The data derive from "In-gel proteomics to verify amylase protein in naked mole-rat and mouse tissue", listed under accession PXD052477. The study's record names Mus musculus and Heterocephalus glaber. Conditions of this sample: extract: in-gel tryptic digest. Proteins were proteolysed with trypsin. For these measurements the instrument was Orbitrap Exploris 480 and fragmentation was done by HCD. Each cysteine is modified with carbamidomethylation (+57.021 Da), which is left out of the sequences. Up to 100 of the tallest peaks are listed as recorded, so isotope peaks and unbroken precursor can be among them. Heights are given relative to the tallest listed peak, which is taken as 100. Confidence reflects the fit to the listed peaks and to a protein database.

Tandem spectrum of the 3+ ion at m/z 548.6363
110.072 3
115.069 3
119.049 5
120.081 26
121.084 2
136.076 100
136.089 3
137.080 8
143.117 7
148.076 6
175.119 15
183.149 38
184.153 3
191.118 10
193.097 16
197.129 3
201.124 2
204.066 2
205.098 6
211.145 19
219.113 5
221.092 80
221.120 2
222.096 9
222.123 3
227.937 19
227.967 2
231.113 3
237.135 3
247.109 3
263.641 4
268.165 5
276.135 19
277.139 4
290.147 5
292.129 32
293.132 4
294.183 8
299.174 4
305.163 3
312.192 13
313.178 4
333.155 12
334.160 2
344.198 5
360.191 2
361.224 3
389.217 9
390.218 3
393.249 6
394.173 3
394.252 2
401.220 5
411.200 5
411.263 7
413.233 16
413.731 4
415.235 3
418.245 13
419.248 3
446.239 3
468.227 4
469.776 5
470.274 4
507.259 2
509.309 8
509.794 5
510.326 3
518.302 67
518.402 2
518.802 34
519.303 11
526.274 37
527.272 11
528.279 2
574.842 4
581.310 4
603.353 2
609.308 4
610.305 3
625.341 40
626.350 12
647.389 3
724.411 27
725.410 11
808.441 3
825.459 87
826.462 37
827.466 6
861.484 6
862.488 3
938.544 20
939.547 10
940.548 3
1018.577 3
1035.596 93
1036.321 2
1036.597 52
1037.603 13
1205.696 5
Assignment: YGAFGLPITVVHVDR 99%
Modified residues: none; Calculated monoisotopic mass: 1642.8831 Da; Bond coverage: 13 of 14; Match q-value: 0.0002; Protein: Glutathione S-transferase kappa (Gstk1, A0AAX6RII6); Species: Heterocephalus glaber; Neutral mass: 1642.887 Da; Residues whose order the peaks leave open: Y1-G2
Annotated peaks: 175.12 y(1), 290.15 y(2), 389.22 y(3), 526.27 y(4), 263.64 y(4)++, 625.34 y(5), 313.18 y(5)++, 724.41 y(6), 825.46 y(7), 413.23 y(7)++, 938.54 y(8), 469.78 y(8)++, 1035.60 y(9), 518.30 y(9)++, 574.84 y(10)++, 1205.70 y(11), 603.35 y(11)++, 221.09 b(2), 292.13 b(3), 609.31 b(6), 1018.58 y(9)-NH3, 509.79 y(9)-NH3++, 193.10 a(2), 581.31 a(6), 183.15 int. LP-CO, 191.12 int. AF-CO, 201.12 int. TV, 205.10 int. FG, 211.15 int. LP, 219.11 int. AF, 237.14 int. VH, 268.17 int. GLP, 276.14 int. GAF, 294.18 int. PIT-H2O, 312.19 int. PIT, 333.16 int. GAFG, 411.26 int. PITV, 415.24 int. FGLP, 510.33 int. PITVV, 647.39 int. PITVVH, 110.07 imm(H), 120.08 imm(F), 136.08 imm(Y), 121.08 imm(F) M+1, 137.08 imm(Y) M+1, 184.15 int. LP-CO M+1, 222.10 b(2) M+1, 277.14 int. GAF M+1, 293.13 b(3) M+1, 334.16 int. GAFG M+1, 390.22 y(3) M+1, 413.73 y(7)++ M+1, 470.27 y(8)++ M+1, 518.80 y(9)++ M+1, 519.30 y(9)++ M+2, 527.27 y(4) M+1, 528.28 y(4) M+2, 626.35 y(5) M+1, 725.41 y(6) M+1, 826.46 y(7) M+1, 827.47 y(7) M+2, 939.55 y(8) M+1, 940.55 y(8) M+2, 1036.60 y(9) M+1, 1037.60 y(9) M+2